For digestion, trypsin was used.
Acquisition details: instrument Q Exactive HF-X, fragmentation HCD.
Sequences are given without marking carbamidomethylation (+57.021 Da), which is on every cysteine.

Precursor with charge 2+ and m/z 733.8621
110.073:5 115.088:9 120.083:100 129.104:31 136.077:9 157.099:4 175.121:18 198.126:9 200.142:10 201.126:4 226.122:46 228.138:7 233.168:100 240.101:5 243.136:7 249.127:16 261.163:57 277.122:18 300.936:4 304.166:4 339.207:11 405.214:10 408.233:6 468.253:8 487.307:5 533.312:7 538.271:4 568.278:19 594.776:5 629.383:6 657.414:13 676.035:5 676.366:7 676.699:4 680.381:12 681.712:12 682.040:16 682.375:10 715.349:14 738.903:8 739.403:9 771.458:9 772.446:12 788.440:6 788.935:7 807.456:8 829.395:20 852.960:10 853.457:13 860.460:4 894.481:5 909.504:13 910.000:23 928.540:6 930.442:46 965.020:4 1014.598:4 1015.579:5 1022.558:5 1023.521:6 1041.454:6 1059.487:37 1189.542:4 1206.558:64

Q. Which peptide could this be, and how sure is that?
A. FLFETNFYTER
How sure: very high

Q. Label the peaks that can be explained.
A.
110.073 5 none
115.088 9 none
120.083 100 immonium F
129.104 31 none
136.077 9 immonium Y
157.099 4 none
175.121 18 y1
198.126 9 none
200.142 10 none
201.126 4 none
226.122 46 none
228.138 7 none
233.168 100 a2
240.101 5 none
243.136 7 none
249.127 16 int. FE-CO
261.163 57 b2
277.122 18 int. FE
300.936 4 none
304.166 4 y2
339.207 11 none
405.214 10 y3
408.233 6 b3
468.253 8 none
487.307 5 none
533.312 7 none
538.271 4 none
568.278 19 y4
594.776 5 y9-H2O^2+
629.383 6 none
657.414 13 none
676.035 5 none
676.366 7 none
676.699 4 none
680.381 12 none
681.712 12 none
682.040 16 none
682.375 10 none
715.349 14 y5
738.903 8 none
739.403 9 none
771.458 9 none
772.446 12 none
788.440 6 none
788.935 7 none
807.456 8 none
829.395 20 y6
852.960 10 none
853.457 13 none
860.460 4 none
894.481 5 none
909.504 13 none
910.000 23 none
928.540 6 none
930.442 46 y7
965.020 4 none
1014.598 4 none
1015.579 5 none
1022.558 5 none
1023.521 6 none
1041.454 6 none
1059.487 37 y8
1189.542 4 none
1206.558 64 y9

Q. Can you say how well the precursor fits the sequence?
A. theoretical_mz=733.8512; error=+14.9 ppm.

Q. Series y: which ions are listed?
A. y1, y2, y3, y4, y5, y6, y7, y8 and y9.

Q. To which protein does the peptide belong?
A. M3 family oligoendopeptidase (RAK27_06750, A0AAW9JS55, Carnobacterium maltaromaticum), residues 463 to 473.